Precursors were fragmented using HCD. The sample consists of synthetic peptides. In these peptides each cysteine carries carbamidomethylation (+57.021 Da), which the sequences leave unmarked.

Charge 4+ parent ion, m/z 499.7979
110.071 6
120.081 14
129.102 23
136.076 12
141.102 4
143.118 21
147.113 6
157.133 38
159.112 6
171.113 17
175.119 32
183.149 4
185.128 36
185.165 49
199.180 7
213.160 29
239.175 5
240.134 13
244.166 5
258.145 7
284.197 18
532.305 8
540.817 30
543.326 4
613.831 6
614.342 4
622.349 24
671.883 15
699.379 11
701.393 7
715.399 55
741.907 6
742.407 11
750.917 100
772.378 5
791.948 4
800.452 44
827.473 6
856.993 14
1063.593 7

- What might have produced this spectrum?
  LAVLVASVYPRKPQAVER
Confidence: 0.99

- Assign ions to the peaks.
  175.119: y1, 699.379: y6, 827.473: y7, 540.817: y9^2, 622.349: y10^2, 671.883: y11^2, 715.399: y12^2, 750.917: y13^2, 800.452: y14^2, 856.993: y15^2, 185.128: b2, 284.197: b3, 1063.593: y9-17, 532.305: y9-17^2, 613.831: y10-17^2, 741.907: y13-18^2, 742.407: y13-17^2, 157.133: a2, 143.118: AV-28 internal, 171.113: AV internal, 185.165: VL-28 internal, 213.160: VL internal, 240.134: VAS-18 internal, 258.145: VAS internal, 136.076: imm Y

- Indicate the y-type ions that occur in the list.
  y1, y6, y7, y9, y10, y11, y12, y13, y14 and y15.